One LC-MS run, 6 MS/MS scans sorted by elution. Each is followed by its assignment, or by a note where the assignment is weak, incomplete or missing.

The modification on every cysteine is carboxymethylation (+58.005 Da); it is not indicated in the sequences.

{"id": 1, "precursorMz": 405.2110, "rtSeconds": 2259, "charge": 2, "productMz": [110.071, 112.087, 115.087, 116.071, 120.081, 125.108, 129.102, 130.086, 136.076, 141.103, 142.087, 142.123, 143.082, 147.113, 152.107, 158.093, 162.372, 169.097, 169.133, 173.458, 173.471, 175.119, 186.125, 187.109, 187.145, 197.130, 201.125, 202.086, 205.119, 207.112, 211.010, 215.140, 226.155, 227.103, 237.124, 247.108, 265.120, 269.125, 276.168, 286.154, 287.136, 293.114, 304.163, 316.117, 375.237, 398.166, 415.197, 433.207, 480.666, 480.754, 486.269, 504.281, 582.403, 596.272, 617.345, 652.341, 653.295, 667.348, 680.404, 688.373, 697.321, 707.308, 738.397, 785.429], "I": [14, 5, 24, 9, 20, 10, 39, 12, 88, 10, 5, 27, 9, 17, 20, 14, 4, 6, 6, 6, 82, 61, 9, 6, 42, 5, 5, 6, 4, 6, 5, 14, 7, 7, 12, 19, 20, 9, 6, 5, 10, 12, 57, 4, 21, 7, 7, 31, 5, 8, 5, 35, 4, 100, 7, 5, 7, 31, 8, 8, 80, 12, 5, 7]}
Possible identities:
  AAYEVTR (likely, 80%)
Interpreted peaks: 136.076 -> immonium Y, 175.119 -> y(1), 504.281 -> y(4), 667.348 -> y(5), 115.087 -> a(2), 375.237 -> y(3), 158.093 -> y(1)-NH3, 143.082 -> b(2), 276.168 -> y(2), 486.269 -> y(4)-H2O, 112.087 -> immonium R-NH3

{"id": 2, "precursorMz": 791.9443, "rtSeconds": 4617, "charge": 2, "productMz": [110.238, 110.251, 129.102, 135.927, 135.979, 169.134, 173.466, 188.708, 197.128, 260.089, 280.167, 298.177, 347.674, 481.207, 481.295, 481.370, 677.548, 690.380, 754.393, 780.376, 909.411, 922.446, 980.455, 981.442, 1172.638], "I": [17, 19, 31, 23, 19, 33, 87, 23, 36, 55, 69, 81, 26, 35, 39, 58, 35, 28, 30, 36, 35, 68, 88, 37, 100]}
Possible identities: unidentified

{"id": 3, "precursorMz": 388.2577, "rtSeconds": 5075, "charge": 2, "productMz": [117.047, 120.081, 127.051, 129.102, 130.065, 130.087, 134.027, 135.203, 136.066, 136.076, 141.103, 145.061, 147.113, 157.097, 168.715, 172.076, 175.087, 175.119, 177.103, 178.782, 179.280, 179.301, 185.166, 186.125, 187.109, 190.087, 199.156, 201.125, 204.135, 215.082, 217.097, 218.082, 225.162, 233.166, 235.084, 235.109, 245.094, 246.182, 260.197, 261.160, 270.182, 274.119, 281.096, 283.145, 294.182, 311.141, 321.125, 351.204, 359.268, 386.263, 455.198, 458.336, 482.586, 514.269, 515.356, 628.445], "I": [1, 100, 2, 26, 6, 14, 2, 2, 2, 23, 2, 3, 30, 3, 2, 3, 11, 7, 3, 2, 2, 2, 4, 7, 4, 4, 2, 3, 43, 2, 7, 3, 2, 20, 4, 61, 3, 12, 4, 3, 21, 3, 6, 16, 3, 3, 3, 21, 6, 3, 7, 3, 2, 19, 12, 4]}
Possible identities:
  FLGVIVK (very likely, 95%)
Precursor error: +0.6 ppm
Protein match: Zinc finger protein 280C (ZNF280C, Q8ND82)
Protein's organism: Homo sapiens
Residues the ladder does not order: none
Interpreted peaks: 120.081 -> immonium F, 147.113 -> y(1), 129.102 -> y(1)-H2O, 270.182 -> internal LGV, 233.166 -> a(2), 130.087 -> y(1)-NH3, 515.356 -> y(5), 246.182 -> y(2), 359.268 -> y(3), 628.445 -> y(6), 261.160 -> b(2), 458.336 -> y(4)

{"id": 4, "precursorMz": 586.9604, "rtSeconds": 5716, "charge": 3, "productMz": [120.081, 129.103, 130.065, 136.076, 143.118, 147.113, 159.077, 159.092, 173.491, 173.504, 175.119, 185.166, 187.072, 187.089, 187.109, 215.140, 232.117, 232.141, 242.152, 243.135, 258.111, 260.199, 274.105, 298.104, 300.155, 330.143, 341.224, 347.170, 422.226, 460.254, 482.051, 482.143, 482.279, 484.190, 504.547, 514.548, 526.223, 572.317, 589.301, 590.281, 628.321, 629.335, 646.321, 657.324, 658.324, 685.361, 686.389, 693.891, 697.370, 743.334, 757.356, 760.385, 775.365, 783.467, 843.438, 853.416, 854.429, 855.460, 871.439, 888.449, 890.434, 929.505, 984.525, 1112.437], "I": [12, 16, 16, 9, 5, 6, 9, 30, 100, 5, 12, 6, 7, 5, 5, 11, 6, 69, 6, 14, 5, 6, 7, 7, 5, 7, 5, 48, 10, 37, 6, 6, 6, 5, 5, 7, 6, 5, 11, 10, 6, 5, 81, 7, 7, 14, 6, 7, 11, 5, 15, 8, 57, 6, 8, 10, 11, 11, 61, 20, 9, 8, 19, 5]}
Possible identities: no confident match

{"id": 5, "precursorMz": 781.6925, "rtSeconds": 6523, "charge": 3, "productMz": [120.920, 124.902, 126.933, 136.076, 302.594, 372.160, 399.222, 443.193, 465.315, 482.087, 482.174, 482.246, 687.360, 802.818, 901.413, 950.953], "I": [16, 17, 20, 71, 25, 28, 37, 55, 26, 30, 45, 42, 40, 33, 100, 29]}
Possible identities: no confident match

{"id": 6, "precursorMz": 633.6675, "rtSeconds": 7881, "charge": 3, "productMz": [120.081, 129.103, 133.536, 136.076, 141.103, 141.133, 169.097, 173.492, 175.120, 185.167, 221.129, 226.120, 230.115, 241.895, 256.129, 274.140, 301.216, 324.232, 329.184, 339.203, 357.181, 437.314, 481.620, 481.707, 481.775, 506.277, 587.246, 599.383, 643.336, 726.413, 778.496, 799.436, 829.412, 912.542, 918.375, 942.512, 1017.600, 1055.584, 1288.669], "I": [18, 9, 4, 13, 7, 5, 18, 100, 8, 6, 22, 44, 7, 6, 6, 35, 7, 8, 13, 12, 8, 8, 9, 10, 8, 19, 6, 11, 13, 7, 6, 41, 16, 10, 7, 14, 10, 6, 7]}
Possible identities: unassigned

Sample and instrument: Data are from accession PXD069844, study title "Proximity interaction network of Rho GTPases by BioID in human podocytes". Source organism: Homo sapiens. Sample conditions: material: immortalized podocytes, streptavidin pulldown; treatment: BioID bait Rac1; genotype: wild type. Digested with trypsin. Run on Orbitrap Fusion.